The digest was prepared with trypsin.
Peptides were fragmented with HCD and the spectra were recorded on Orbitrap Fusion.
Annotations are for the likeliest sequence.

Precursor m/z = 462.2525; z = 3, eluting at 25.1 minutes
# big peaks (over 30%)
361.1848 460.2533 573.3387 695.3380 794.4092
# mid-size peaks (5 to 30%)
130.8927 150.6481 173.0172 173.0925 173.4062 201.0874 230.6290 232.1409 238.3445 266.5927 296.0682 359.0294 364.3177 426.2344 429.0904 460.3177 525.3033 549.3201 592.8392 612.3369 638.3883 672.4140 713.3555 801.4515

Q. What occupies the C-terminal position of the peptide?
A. R (arginine).

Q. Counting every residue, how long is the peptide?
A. It contains 13 residues.

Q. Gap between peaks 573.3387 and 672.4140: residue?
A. Observed difference: 99.0753. Matching residue: valine (V). Residue mass: 99.0684.

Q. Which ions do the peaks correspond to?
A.
232.1409 y(2) +GR
361.1848 y(3) +E
460.2533 y(4) +V
230.6290 y(4)++
573.3387 y(5) +I
672.4140 y(6) +V
801.4515 y(7) +E
549.3201 y(10)++ +PAK
592.8392 y(11)++ +S
201.0874 b(2) +EA
713.3555 b(7)
695.3380 b(7)-H2O
794.4092 b(8)-H2O
173.0925 a(2)
426.2344 int PAKE
525.3033 int PAKEV
638.3883 int PAKEVI

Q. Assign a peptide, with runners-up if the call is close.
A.
- EASPAKEVIVEGR [99%]

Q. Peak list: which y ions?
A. y2, y3, y4, y5, y6, y7, y10 and y11.

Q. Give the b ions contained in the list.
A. b2 and b7.

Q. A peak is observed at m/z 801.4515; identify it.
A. mz=801.4515; ion=y(7); description=the last 7 residues (EVIVEGR), charge 1+

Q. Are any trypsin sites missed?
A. 1; cleavage was missed after K6.